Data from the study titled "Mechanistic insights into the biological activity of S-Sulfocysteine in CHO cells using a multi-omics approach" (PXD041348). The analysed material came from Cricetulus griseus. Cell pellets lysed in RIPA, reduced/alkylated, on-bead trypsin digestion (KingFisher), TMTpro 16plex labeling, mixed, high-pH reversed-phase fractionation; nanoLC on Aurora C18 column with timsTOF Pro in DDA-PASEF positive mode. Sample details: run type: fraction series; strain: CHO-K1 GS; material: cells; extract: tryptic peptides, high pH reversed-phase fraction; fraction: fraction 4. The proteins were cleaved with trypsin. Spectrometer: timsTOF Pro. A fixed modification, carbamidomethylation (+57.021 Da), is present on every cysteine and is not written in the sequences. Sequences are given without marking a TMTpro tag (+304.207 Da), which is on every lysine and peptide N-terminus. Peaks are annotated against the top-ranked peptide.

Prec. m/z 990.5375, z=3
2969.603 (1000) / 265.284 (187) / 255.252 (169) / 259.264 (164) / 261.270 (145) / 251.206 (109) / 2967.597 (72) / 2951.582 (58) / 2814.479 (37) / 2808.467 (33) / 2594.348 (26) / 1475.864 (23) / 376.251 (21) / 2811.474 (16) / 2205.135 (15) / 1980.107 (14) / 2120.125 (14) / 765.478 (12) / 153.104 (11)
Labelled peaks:
- 765.478: y4
- 1475.864: y7
- 2120.125: y13
- 2594.348: y17
- 376.251: b1
- 2205.135: b14
- 2969.603: prec
Peptide call: APMFVMGVNQDKYDNSLK [low, 60%]
Precursor neutral mass: 2968.591 Da